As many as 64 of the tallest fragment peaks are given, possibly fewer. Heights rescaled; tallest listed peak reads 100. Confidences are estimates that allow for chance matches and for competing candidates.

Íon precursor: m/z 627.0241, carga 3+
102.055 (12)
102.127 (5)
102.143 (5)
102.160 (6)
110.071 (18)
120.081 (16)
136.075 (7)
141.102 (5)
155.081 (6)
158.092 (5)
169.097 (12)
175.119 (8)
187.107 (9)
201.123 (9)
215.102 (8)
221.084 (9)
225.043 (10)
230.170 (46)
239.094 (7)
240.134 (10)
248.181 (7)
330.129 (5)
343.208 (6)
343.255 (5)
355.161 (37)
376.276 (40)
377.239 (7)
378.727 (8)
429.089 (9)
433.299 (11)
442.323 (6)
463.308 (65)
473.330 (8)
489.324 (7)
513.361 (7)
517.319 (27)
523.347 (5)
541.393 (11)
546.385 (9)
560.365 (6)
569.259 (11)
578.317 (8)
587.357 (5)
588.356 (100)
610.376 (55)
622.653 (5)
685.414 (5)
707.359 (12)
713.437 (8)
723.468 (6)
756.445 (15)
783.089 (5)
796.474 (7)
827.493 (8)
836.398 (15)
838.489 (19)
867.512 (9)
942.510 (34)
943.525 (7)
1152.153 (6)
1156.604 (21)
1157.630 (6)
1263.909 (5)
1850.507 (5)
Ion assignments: 376.276 [y_1], 463.308 [y_2], 610.376 [y_3], 838.489 [y_5], 517.319 [b_3], 588.356 [b_4], 685.414 [b_5], 756.445 [b_6], 942.510 [b_8], 1156.604 [b_10], 489.324 [a_3], 560.365 [a_4], 141.102 [int. AP-CO], 169.097 [int. AP], 187.107 [int. DV-CO], 201.123 [int. SL], 215.102 [int. DV], 240.134 [int. APA], 330.129 [int. DVD], 355.161 [int. PAAD], 569.259 [int. PAADVD], 120.081 [imm. F], 230.170 [intact tag]
Interpretation: [+229.1629]-SSLAPAADVDIFSK[+229.1629]
P(correct): 99%
Runners-up: none close
Molecular formula: C79[13C]8H141N17[15N]2O26
Mass error: +0.0 ppm
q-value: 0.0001
Order not shown by the fragments: S1-L3, A7-D8

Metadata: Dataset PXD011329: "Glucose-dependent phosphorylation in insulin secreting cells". Sampled organism(s): Rattus norvegicus. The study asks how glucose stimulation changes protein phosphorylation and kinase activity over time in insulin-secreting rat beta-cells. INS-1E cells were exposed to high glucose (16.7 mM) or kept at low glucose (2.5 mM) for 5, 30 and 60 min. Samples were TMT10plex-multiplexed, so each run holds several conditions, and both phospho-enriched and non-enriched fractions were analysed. Conditions of this sample: strain: INS-1E; material: cell lysate; medium: Krebs-Ringer bicarbonate HEPES buffer; multiplexed conditions: high glucose 16.7 mM and low glucose 2.5 mM at 5, 30 and 60 min. Digestion protease: trypsin. Measured on LTQ Orbitrap Elite.